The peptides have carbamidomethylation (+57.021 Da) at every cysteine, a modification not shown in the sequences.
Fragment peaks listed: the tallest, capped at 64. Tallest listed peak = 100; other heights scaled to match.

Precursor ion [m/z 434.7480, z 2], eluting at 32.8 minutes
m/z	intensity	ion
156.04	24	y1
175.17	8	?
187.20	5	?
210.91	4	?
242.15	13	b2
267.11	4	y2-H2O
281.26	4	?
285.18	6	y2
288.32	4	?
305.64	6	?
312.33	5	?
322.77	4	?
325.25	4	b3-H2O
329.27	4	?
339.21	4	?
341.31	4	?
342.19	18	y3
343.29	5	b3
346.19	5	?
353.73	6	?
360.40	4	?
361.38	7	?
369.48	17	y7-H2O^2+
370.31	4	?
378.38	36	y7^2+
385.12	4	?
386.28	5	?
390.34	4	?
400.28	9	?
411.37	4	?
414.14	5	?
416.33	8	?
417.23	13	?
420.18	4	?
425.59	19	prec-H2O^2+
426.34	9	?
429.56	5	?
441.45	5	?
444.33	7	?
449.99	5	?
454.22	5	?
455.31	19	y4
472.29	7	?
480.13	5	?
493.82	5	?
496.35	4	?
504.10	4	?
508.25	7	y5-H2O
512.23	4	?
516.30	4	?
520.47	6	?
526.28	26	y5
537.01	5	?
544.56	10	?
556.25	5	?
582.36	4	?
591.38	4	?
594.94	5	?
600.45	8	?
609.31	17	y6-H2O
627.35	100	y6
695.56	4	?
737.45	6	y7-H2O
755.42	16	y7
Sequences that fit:
#1 IKTALGEH | firm, 99%
Calculated monoisotopic mass: 867.4814 Da | Error: +0.0 ppm | Explained intensity: 57% | Bond coverage: 7 of 7 | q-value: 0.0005 | Organism: Pogona vitticeps | Observed mass: 867.481 Da

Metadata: The sample was obtained from Pogona vitticeps. The study profiles transcriptome and proteome changes across the hibernation season in a reptile, the central bearded dragon. Brain, heart and skeletal muscle were taken from three male animals per time point; proteomics compared late hibernation with 2 months post-arousal using label-free quantification. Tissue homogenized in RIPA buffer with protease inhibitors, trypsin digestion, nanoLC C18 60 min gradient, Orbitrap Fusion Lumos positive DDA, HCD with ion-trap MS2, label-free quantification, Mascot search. Peptides were produced with trypsin as the protease. Spectra were acquired on Orbitrap Fusion Lumos. Low-resolution MS/MS; allow 0.5 m/z on fragment masses.